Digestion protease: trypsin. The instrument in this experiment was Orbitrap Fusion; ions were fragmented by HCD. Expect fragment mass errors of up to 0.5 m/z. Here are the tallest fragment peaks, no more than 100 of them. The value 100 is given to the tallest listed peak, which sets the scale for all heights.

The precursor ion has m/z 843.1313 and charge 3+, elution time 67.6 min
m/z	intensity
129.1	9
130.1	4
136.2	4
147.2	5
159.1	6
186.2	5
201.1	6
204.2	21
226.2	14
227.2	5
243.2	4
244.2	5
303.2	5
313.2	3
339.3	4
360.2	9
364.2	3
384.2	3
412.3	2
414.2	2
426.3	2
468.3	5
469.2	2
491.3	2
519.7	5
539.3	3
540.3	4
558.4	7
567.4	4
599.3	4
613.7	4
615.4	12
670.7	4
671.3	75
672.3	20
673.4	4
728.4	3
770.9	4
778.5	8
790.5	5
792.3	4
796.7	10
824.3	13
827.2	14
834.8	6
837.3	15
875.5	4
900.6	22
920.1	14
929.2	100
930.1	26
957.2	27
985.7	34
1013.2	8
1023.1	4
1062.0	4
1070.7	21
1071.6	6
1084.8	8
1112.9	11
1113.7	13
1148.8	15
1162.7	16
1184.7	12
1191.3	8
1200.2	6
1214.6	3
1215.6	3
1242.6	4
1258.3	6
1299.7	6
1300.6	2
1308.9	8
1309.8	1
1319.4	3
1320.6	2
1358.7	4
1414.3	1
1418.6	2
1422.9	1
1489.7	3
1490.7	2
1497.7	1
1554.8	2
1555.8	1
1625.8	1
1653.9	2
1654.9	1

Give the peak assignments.
y1 +K at 147.2, y2 +G at 204.2, y3 +V at 303.2, y4 +G at 360.2, y6 +PT at 558.4, y7 +G at 615.4, y8 +L at 728.4, y9 +F at 875.5, y15 at 1489.7, y18++ +PNR at 929.2, b2 +SR at 244.2, b5++ +AGL at 243.2, b7 +AD at 671.3, b16++ at 827.2, b17++ +F at 900.6, b18++ +L at 957.2, b19++ +G at 985.7, b21++ +PT at 1084.8, b22++ +G at 1112.9, b23++ +V at 1162.7, b24++ +G at 1191.3, y1-H2O at 129.1, y2-H2O at 186.2, y6-H2O at 540.3, y18-H2O++ at 920.1, y20-H2O++ at 1013.2, b2-H2O at 226.2, b5-NH3 at 468.3, b6-NH3 at 539.3, prec-H2O+++ at 837.3, b5-NH3 isotope at 469.2, b7 isotope at 672.3, y15 isotope at 1490.7

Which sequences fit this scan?
SRAGLADPNRPIGSFLFLGPTGVGK [very strong, 99%]